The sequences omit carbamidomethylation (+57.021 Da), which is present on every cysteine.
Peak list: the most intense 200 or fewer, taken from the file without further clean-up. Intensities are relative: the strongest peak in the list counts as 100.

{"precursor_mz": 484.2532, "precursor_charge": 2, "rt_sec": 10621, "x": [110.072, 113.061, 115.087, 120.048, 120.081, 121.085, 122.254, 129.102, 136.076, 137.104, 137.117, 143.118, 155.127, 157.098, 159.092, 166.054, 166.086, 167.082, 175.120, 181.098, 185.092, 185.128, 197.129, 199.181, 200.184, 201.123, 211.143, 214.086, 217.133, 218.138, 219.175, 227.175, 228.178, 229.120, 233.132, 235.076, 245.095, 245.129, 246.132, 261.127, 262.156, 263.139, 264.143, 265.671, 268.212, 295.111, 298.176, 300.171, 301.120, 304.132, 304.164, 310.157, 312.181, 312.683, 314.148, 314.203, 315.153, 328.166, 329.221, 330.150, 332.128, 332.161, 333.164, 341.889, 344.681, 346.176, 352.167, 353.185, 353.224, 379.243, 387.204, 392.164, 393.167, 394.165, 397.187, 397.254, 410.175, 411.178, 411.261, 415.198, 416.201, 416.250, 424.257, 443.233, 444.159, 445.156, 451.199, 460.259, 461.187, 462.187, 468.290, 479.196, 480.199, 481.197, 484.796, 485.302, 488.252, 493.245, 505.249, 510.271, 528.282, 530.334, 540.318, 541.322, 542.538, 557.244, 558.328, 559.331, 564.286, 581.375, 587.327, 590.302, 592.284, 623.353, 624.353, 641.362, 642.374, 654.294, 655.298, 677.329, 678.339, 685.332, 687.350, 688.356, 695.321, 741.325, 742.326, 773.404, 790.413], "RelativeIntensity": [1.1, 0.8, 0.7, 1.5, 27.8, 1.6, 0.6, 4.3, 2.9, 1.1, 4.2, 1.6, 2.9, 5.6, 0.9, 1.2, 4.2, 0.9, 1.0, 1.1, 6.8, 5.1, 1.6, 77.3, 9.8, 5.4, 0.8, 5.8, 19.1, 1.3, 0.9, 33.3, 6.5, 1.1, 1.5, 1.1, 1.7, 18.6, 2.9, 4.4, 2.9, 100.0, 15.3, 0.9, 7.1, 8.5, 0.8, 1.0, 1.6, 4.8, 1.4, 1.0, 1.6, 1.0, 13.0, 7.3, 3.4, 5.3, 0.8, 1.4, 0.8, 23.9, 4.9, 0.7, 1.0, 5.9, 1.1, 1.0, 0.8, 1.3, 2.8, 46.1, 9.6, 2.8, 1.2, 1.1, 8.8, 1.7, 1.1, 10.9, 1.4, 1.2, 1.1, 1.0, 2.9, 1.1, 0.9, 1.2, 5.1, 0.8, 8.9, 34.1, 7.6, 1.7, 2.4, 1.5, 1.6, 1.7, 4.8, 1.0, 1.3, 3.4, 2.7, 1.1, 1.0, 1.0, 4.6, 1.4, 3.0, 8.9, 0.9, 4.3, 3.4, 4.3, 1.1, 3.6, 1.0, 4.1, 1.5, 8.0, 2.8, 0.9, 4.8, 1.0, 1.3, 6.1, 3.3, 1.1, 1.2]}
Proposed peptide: LLSPFM[+15.9949]PF
Certainty: secure, 99%
Mods: oxidation on M6
Calculated mass: 966.4885 Da
Bond coverage: 6 of 7
From protein: Valine--tRNA ligase (VARS1, P26640)
Protein positions: 1059-1066
Organism: Homo sapiens
Observed mass: 966.492 Da
Residues the ladder does not order: none
Marked peaks: immonium F (120.081), immonium F M+1 (121.085), int. SP-CO (157.098), y1 (166.086), int. SP-H2O (167.082), int. SP (185.092), a2 (199.181), a2 M+1 (200.184), int. LS (201.123), b2 (227.175), b2 M+1 (228.178), int. M[+15.9949]P (245.095), y2-H2O (245.129), y2-H2O M+1 (246.132), y2 (263.139), y2 M+1 (264.143), int. FM[+15.9949] (295.111), int. LSP (298.176), int. SPF-H2O (314.148), b3 (314.203), int. SPF-H2O M+1 (315.153), int. SPF (332.161), int. SPF M+1 (333.164), y3-CH4SO (346.176), y3-H2O (392.164), y3-H2O M+1 (393.167), y3 (410.175), y3 M+1 (411.178), b4 (411.261), int. SPFM[+15.9949] (479.196), int. SPFM[+15.9949] M+1 (480.199), y4-CH4SO (493.245), a5 (530.334), b5-H2O (540.318), b5-H2O M+1 (541.322), y4 (557.244), b5 (558.328), b5 M+1 (559.331), y5-CH4SO (590.302), b6-CH4SO (641.362), y5 (654.294), y5 M+1 (655.298), y6-CH4SO (677.329), b6-H2O (687.350), b6-H2O M+1 (688.356), y6 (741.325), y6 M+1 (742.326), y7-CH4SO (790.413)

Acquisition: Derived from Homo sapiens. Experimental condition: material: formalin-fixed paraffin-embedded tumor tissue; clinical group: diffuse large B-cell lymphoma; mixed: patient tumor and super-SILAC cell line standard; extract: tryptic peptides, strong anion exchange fractionation. Method used for fragmentation: HCD.